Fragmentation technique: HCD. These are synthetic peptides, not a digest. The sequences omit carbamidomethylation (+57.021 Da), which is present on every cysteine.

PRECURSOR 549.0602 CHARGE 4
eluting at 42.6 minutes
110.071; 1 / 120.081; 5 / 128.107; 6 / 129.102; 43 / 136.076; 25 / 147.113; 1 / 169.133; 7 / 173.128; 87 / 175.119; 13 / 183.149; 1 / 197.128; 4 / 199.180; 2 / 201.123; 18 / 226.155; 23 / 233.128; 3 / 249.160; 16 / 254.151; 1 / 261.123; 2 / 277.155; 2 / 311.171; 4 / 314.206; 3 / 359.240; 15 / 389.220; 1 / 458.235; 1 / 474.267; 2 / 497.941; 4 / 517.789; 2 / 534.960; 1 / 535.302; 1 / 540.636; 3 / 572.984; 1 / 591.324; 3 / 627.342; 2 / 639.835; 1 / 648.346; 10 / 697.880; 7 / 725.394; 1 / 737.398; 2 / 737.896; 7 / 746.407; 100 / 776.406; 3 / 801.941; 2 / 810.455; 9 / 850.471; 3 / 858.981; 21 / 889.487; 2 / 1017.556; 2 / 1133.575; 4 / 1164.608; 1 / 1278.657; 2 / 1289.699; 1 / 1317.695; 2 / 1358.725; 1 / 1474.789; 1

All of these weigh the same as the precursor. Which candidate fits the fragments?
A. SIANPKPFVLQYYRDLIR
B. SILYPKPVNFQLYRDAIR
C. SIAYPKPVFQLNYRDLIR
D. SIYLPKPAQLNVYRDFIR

B

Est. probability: 0.99
Ion assignments:
120.081: imm(F)
136.076: imm(Y)
169.133: internal-PV-CO
173.128: a2+
175.119: y1+
197.128: internal-PV
201.123: b2+
226.155: internal-PK
233.128: internal-YP-CO
249.160: internal-LY-CO
261.123: internal-YP
277.155: internal-LY
311.171: internal-PVN
314.206: b3+
359.240: y3+
389.220: internal-YPK
474.267: y4+
497.941: y12+++
517.789: y8++
540.636: y13+++
572.984: y14+++
591.324: y9++
627.342: y15+++
639.835: y10-NH3++
648.346: y10++
697.880: y11++
737.398: y12-H2O++
737.896: y12-NH3++
746.407: y12++
776.406: y6-NH3+
801.941: y13-NH3++
810.455: y13++
850.471: y14-NH3++
858.981: y14++
889.487: y7-NH3+
1017.556: y8-NH3+
1164.608: y9-NH3+
1278.657: y10-NH3+
1474.789: y12-NH3+